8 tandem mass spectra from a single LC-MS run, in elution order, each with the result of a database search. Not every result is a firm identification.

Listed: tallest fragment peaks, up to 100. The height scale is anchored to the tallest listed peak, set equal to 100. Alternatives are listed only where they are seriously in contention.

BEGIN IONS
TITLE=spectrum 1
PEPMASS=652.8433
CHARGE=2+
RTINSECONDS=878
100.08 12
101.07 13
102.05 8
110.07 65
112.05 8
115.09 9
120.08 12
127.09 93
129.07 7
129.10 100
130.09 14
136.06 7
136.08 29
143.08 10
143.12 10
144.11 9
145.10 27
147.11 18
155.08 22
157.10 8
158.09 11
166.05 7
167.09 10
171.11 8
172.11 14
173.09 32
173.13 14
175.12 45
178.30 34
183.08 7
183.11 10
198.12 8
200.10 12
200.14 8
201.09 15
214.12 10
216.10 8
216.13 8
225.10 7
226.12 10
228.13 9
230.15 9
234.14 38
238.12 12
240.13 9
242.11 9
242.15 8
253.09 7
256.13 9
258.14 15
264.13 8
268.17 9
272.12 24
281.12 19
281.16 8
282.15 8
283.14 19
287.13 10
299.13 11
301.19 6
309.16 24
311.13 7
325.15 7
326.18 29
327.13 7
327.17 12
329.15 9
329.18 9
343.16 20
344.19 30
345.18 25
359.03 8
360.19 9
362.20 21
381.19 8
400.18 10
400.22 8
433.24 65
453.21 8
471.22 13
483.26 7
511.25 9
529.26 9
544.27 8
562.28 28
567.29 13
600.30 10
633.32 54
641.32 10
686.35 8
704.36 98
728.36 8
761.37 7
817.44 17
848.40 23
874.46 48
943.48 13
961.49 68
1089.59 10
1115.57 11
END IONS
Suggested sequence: ATK[+43.0058]SGIAAEAQSK, probable, 90%
Identified fragments:
m/z 101.07: immonium Q
m/z 102.05: immonium E
m/z 129.10: y1-H2O
m/z 130.09: y1-NH3
m/z 145.10: a2
m/z 147.11: y1
m/z 155.08: b2-H2O
m/z 173.09: b2
m/z 216.13: y2-H2O
m/z 234.14: y2
m/z 240.13: SGI-H2O internal
m/z 242.15: GIA internal
m/z 258.14: SGI internal
m/z 272.12: AAE internal
m/z 287.13: AQS internal
m/z 311.13: EAQ-H2O internal
m/z 326.18: b3-H2O
m/z 327.17: b3-NH3
m/z 329.15: EAQ internal
m/z 329.18: SGIA internal
m/z 343.16: AAEA internal
m/z 344.19: b3
m/z 345.18: y3-NH3
m/z 360.19: TK[+43.0058]S internal
m/z 362.20: y3
m/z 400.18: AEAQ internal
m/z 400.22: y8-H2O²⁺
m/z 433.24: y4
m/z 471.22: b5-NH3
m/z 544.27: y5-H2O
m/z 562.28: y5
m/z 633.32: y6
m/z 686.35: y7-H2O
m/z 704.36: y7
m/z 817.44: y8
m/z 874.46: y9
m/z 943.48: b10
m/z 961.49: y10
m/z 1115.57: y11-NH3

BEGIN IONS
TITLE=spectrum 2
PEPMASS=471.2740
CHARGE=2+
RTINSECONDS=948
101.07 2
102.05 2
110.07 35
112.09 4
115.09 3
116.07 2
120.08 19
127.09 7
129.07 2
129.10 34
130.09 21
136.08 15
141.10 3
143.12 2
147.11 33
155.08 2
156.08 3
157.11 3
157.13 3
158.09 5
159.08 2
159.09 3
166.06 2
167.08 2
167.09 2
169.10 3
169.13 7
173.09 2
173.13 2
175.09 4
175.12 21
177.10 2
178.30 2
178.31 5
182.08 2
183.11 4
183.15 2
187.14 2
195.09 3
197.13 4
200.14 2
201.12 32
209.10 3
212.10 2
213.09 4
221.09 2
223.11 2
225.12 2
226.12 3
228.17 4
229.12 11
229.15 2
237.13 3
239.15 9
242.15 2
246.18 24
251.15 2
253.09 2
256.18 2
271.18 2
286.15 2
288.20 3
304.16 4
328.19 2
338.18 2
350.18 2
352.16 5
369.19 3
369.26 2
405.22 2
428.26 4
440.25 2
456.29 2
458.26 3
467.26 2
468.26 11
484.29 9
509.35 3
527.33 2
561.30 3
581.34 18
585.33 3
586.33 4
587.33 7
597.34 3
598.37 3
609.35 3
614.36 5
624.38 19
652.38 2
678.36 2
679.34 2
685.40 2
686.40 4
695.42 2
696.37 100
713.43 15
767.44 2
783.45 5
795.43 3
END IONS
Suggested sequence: DLVRPDVK, secure, 99%
Identified fragments:
m/z 112.09: immonium R-NH3
m/z 129.10: y1-H2O
m/z 130.09: y1-NH3
m/z 147.11: y1
m/z 201.12: a2
m/z 213.09: PD internal
m/z 228.17: y2-H2O
m/z 229.12: b2
m/z 229.15: y2-NH3
m/z 246.18: y2
m/z 256.18: VR internal
m/z 328.19: b3
m/z 369.19: RPD internal
m/z 369.26: LVR internal
m/z 440.25: y4-H2O
m/z 456.29: a4
m/z 458.26: y4
m/z 467.26: b4-NH3
m/z 468.26: VRPD internal
m/z 484.29: b4
m/z 581.34: b5
m/z 597.34: y5-NH3
m/z 614.36: y5
m/z 678.36: b6-H2O
m/z 679.34: b6-NH3
m/z 695.42: y6-H2O
m/z 696.37: b6
m/z 713.43: y6
m/z 767.44: a7
m/z 795.43: b7

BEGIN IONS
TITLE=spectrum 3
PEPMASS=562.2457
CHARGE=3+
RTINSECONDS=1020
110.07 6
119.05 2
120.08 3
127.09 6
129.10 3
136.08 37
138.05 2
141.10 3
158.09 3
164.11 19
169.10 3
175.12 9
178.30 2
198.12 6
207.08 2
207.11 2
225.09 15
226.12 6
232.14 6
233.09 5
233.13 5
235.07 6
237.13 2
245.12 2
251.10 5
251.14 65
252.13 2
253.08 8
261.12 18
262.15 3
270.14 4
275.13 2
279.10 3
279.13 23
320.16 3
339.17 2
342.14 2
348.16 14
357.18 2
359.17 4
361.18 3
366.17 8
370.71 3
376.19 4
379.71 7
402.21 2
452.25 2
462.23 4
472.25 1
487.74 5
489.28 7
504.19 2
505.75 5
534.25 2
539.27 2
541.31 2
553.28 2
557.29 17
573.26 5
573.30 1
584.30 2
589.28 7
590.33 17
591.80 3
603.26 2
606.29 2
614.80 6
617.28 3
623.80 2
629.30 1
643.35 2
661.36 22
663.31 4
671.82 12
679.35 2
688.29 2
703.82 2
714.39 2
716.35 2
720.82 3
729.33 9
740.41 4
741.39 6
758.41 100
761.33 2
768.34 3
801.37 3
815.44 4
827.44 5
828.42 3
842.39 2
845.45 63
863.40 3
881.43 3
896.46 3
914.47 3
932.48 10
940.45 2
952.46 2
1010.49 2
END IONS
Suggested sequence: YDNN[+0.9840]GVRLDM[+15.9949]EEGR, uncertain, 40%; YDN[+0.9840]NGVRLDM[+15.9949]EEGR, outside chance, 10%
The peaks do not settle the modification site.
Identified fragments, taking the likeliest candidate:
m/z 136.08: immonium Y
m/z 158.09: y1-NH3
m/z 175.12: y1
m/z 232.14: y2
m/z 251.10: a2
m/z 279.10: b2
m/z 361.18: y3
m/z 557.29: y10-CH4SO²⁺
m/z 573.26: y5-CH4SO
m/z 589.28: y10²⁺
m/z 671.82: y12-CH4SO²⁺
m/z 688.29: y6-CH4SO
m/z 703.82: y12²⁺
m/z 729.33: y13-CH4SO²⁺
m/z 761.33: y13²⁺
m/z 801.37: y7-CH4SO

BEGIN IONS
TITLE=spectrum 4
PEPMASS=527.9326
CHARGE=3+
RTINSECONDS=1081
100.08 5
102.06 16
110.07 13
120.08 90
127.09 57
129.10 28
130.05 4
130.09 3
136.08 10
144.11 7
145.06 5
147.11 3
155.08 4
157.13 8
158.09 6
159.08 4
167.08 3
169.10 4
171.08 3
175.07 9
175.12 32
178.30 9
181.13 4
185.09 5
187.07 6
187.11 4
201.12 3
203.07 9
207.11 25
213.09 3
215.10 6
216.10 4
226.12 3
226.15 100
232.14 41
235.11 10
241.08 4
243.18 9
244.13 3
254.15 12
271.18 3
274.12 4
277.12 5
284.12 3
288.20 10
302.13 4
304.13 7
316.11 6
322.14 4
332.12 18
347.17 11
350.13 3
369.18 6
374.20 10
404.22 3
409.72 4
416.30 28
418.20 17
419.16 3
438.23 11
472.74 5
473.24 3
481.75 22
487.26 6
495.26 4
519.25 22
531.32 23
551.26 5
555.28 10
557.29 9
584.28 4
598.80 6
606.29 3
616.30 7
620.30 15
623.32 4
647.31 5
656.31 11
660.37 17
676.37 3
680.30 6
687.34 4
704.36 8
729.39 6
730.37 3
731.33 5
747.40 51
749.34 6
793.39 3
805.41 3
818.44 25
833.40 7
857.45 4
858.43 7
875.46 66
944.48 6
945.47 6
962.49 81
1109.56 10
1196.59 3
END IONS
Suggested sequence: K[+43.0058]VDSFSGASEDKLR, favoured, 70%; [+43.0058]-KVDSFSGASEDKLR, outside chance, 20%
The peaks do not settle the modification site.
Identified fragments, taking the likeliest candidate:
m/z 102.06: immonium E
m/z 120.08: immonium F
m/z 127.09: b2-H2O²⁺
m/z 144.11: a1
m/z 145.06: SG internal
m/z 158.09: y1-NH3
m/z 159.08: AS internal
m/z 175.07: DS-CO internal
m/z 175.12: y1
m/z 185.09: b3-NH3²⁺
m/z 187.11: VD-CO internal
m/z 203.07: DS internal
m/z 207.11: SF-CO internal
m/z 215.10: VD internal
m/z 216.10: SGA internal
m/z 235.11: SF internal
m/z 243.18: a2
m/z 244.13: DK internal
m/z 254.15: b2-NH3
m/z 271.18: b2
m/z 284.12: VDS-H2O internal
m/z 288.20: y2
m/z 302.13: VDS internal
m/z 304.13: SFS-H2O internal
m/z 322.14: SFS internal
m/z 332.12: DSF-H2O internal
m/z 350.13: DSF internal
m/z 369.18: b3-NH3
m/z 374.20: y6²⁺
m/z 409.72: y7²⁺
m/z 416.30: y3
m/z 418.20: b8²⁺
m/z 438.23: y8²⁺
m/z 472.74: y9-H2O²⁺
m/z 473.24: b4
m/z 481.75: y9²⁺
m/z 531.32: y4
m/z 555.28: y10²⁺
m/z 598.80: y11²⁺
m/z 620.30: b5
m/z 647.31: y12-H2O²⁺
m/z 656.31: y12²⁺
m/z 660.37: y5
m/z 729.39: y6-H2O
m/z 730.37: y6-NH3
m/z 747.40: y6
m/z 818.44: y7
m/z 857.45: y8-H2O
m/z 858.43: y8-NH3
m/z 875.46: y8
m/z 944.48: y9-H2O
m/z 945.47: y9-NH3
m/z 962.49: y9
m/z 1109.56: y10
m/z 1196.59: y11

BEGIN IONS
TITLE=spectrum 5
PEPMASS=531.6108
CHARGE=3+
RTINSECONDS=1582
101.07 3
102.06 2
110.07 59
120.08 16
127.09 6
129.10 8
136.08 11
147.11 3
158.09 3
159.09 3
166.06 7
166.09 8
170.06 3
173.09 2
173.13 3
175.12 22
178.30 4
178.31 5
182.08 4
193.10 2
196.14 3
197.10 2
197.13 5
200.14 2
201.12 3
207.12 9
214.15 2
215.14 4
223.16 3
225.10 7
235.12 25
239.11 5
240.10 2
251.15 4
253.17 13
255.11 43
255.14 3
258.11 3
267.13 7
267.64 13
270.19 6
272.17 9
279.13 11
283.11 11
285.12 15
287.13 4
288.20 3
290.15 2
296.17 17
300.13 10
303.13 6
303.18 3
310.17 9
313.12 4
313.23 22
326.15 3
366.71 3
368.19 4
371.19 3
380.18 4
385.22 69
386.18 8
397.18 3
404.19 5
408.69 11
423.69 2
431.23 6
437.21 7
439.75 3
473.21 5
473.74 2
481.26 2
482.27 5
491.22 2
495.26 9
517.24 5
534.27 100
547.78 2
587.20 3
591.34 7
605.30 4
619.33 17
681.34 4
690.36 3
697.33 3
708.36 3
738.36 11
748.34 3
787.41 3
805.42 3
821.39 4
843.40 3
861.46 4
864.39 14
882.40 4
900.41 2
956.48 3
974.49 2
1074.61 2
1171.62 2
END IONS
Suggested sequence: IRDPHLEQLSHTF, secure, 99%
Identified fragments:
m/z 101.07: immonium Q
m/z 102.06: immonium E
m/z 110.07: immonium H
m/z 120.08: immonium F
m/z 127.09: b2-NH3²⁺
m/z 166.09: y1
m/z 253.17: b2-NH3
m/z 267.13: y2
m/z 270.19: b2
m/z 310.17: b5²⁺
m/z 326.15: SHT internal
m/z 366.71: b6²⁺
m/z 368.19: b3-NH3
m/z 371.19: LEQ internal
m/z 385.22: b3
m/z 386.18: y3-H2O
m/z 404.19: y3
m/z 431.23: b7²⁺
m/z 473.21: y4-H2O
m/z 482.27: b4
m/z 491.22: y4
m/z 495.26: b8²⁺
m/z 591.34: a5
m/z 605.30: PHLEQ internal
m/z 619.33: b5
m/z 843.40: y7-H2O
m/z 861.46: b7
m/z 956.48: y8-H2O
m/z 974.49: y8
m/z 1171.62: b10-H2O

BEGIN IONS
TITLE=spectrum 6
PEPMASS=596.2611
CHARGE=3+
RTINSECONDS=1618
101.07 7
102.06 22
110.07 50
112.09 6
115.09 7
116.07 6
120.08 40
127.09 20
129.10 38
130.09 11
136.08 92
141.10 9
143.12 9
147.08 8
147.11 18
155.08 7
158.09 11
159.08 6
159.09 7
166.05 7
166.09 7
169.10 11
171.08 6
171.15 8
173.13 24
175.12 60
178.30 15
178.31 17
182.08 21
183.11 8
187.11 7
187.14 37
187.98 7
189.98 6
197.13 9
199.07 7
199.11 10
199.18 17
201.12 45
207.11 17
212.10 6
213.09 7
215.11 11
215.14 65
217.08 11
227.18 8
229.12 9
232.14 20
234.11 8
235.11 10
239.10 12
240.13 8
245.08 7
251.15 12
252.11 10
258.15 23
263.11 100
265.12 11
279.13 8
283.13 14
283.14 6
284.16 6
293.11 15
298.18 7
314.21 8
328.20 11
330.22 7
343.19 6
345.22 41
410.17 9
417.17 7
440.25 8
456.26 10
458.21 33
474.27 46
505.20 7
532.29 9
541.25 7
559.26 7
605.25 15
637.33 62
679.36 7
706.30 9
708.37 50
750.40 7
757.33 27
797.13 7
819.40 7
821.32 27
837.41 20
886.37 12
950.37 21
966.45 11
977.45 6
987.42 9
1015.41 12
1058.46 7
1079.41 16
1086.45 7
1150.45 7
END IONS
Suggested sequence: RWDM[+15.9949]TDEEAYELGR, secure, 99%
Identified fragments:
m/z 102.06: immonium E
m/z 112.09: immonium R-NH3
m/z 136.08: immonium Y
m/z 158.09: y1-NH3
m/z 159.09: immonium W
m/z 175.12: y1
m/z 215.11: y2-NH3
m/z 232.14: y2
m/z 328.20: y3-NH3
m/z 343.19: b2
m/z 345.22: y3
m/z 456.26: y4-H2O
m/z 458.21: b3
m/z 474.27: y4
m/z 541.25: y9²⁺
m/z 605.25: b4
m/z 637.33: y5
m/z 706.30: b5
m/z 708.37: y6
m/z 757.33: b6-CH4SO
m/z 819.40: y7-H2O
m/z 821.32: b6
m/z 837.41: y7
m/z 886.37: b7-CH4SO
m/z 950.37: b7
m/z 966.45: y8
m/z 1015.41: b8-CH4SO
m/z 1079.41: b8
m/z 1086.45: b9-CH4SO
m/z 1150.45: b9

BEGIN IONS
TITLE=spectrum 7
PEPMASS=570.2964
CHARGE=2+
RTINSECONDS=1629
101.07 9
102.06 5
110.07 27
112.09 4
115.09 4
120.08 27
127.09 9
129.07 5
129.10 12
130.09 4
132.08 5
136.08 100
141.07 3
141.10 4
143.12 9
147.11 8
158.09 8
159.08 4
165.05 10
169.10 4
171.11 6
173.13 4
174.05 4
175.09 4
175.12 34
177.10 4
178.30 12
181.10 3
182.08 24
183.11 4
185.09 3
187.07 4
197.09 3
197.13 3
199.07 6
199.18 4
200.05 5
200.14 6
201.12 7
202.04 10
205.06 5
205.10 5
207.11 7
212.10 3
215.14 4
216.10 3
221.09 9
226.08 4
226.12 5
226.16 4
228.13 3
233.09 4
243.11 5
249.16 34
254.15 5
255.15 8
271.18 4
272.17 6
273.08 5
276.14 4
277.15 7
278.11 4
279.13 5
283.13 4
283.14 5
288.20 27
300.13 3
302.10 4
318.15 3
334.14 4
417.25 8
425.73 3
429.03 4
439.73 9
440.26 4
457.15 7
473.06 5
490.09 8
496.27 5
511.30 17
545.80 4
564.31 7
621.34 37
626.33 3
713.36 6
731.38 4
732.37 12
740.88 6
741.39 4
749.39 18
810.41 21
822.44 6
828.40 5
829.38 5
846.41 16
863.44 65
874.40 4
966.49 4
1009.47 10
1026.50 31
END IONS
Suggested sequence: IYNQGFEIR, secure, 99%
Identified fragments:
m/z 101.07: immonium Q
m/z 102.06: immonium E
m/z 112.09: immonium R-NH3
m/z 120.08: immonium F
m/z 136.08: immonium Y
m/z 158.09: y1-NH3
m/z 175.12: y1
m/z 177.10: GF-CO internal
m/z 205.10: GF internal
m/z 243.11: NQ internal
m/z 249.16: a2
m/z 271.18: y2-NH3
m/z 277.15: b2
m/z 278.11: YN internal
m/z 288.20: y2
m/z 300.13: NQG internal
m/z 334.14: GFE internal
m/z 417.25: y3
m/z 564.31: y4
m/z 621.34: y5
m/z 731.38: y6-H2O
m/z 732.37: y6-NH3
m/z 749.39: y6
m/z 846.41: y7-NH3
m/z 863.44: y7
m/z 1009.47: y8-NH3
m/z 1026.50: y8

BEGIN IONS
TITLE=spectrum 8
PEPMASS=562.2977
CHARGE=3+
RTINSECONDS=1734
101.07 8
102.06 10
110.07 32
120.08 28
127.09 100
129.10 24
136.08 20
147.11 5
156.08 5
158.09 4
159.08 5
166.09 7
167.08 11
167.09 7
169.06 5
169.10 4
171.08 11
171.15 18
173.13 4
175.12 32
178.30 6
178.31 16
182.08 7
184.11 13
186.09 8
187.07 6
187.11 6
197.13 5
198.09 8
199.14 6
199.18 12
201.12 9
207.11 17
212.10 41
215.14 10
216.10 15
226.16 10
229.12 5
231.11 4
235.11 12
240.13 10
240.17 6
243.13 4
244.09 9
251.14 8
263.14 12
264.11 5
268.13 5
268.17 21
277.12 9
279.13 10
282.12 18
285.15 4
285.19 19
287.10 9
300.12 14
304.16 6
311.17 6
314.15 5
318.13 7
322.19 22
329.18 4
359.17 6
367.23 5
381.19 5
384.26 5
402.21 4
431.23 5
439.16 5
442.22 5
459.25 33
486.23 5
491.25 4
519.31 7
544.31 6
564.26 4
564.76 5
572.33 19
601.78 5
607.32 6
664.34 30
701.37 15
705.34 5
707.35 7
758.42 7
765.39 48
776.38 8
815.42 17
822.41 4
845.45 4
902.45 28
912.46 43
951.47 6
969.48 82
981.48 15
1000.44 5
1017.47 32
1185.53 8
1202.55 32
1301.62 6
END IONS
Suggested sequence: LK[+43.0058]VVGQDSNEIHFR, favoured, 80%; [+43.0058]-LKVVGQDSNEIHFR, outside chance, 5%
The peaks do not settle the modification site.
Identified fragments, taking the likeliest candidate:
m/z 101.07: immonium Q
m/z 102.06: immonium E
m/z 110.07: immonium H
m/z 120.08: immonium F
m/z 158.09: y1-NH3
m/z 175.12: y1
m/z 268.17: b2-NH3
m/z 285.15: VGQ internal
m/z 285.19: b2
m/z 322.19: y2
m/z 367.23: b3-NH3
m/z 384.26: b3
m/z 442.22: y3-NH3
m/z 459.25: y3
m/z 564.26: y9-H2O²⁺
m/z 564.76: y9-NH3²⁺
m/z 572.33: y4
m/z 601.78: y10²⁺
m/z 701.37: y5
m/z 815.42: y6
m/z 902.45: y7
m/z 1000.44: y8-NH3
m/z 1017.47: y8
m/z 1185.53: y10-NH3
m/z 1202.55: y10
m/z 1301.62: y11

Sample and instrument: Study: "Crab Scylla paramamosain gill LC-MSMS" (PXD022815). Organism of origin: Scylla paramamosain. Protease for the digest: trypsin. MS instrument: Orbitrap Fusion Lumos | fragmentation: HCD.